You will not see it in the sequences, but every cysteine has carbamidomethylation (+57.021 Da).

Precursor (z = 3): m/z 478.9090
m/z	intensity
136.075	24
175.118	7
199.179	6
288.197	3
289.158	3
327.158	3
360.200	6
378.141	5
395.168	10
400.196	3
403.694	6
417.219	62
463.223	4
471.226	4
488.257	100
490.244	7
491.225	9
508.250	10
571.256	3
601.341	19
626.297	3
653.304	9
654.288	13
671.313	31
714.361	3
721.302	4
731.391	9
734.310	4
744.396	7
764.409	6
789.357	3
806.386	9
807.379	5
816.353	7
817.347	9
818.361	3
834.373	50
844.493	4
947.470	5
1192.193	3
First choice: QEHIYYIAGANR (confident)
Molecular formula: C64H95N19O19
Calculated mass: 1433.7052 Da
Share of listed intensity explained: 86%
Bond coverage: 9 of 11
Organism: Drosophila melanogaster
Explained peaks: 136.075 -> imm Y, 175.118 -> y_1, 289.158 -> y_2, 327.158 -> b_5-18(2+), 360.200 -> y_3, 378.141 -> b_3-17, 395.168 -> b_3, 400.196 -> y_4-17, 417.219 -> y_4, 471.226 -> y_5-17, 488.257 -> y_5, 490.244 -> b_4-18, 491.225 -> b_4-17, 508.250 -> b_4, 601.341 -> y_6, 653.304 -> b_5-18, 654.288 -> b_5-17, 671.313 -> b_5, 764.409 -> y_7, 806.386 -> a_6, 816.353 -> b_6-18, 817.347 -> b_6-17, 834.373 -> b_6, 947.470 -> b_7

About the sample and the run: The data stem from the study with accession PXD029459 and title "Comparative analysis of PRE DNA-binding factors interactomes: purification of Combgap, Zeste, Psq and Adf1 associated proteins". The sample is from Drosophila melanogaster. Recorded for this sample: strain: S2 cells; material: nuclear extract; extract: immunoprecipitation eluate. Proteolytic enzyme: trypsin. Which instrument? Orbitrap Fusion Lumos.